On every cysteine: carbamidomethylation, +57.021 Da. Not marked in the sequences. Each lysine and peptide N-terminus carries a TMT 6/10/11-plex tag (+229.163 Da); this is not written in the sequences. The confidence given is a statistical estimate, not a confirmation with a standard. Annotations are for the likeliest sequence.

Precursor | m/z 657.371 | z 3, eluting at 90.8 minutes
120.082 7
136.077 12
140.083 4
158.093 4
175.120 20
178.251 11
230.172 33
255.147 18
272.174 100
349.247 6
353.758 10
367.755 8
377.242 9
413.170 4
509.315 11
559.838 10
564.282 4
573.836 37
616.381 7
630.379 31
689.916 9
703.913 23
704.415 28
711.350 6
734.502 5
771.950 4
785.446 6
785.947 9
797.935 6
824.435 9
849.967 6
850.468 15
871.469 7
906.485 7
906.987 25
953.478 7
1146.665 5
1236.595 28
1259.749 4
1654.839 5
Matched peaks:
175.120  y1
272.174  y2
564.282  y4
711.350  y5
824.435  y6
953.478  y7
1236.595  y10
377.242  b1
734.502  b2
367.755  b2^2+
509.315  b5^2+
1146.665  b6
573.836  b6^2+
1259.749  b7
630.379  b7^2+
703.913  b8^2+
785.446  b9^2+
849.967  b10^2+
158.093  y1-NH3
255.147  y2-NH3
349.247  a1
413.170  int PGEE
120.082  imm. F
136.077  imm. Y
230.172  intact tag
704.415  b8^2+ isotope
785.947  b9^2+ isotope
Plausible peptides:
* FKPGEELFYEPR (confidence 0.99)
Mods: only the fixed ones
Monoisotopic mass: 1969.0715 Da
Explained intensity: 78%
Bond coverage: 9 of 11
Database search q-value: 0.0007
Protein's organism: Desulfitobacterium hafniense
Observed mass: 1969.091 Da
Order not fixed by the main ion series: P3-E5

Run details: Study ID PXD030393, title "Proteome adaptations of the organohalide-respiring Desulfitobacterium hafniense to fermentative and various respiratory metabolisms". The specimen is from Desulfitobacterium hafniense DCB-2. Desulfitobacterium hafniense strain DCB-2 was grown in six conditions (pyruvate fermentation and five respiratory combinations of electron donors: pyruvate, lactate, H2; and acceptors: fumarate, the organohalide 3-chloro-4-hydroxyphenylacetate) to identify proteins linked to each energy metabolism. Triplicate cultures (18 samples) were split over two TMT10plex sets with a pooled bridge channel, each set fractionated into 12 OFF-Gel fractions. Experimental condition: strain: DCB-2; material: cells; extract: OFF-Gel peptide fraction; fraction: 03. The digesting enzyme was trypsin. Fragmentation was carried out by HCD, with Orbitrap Fusion Lumos as the instrument.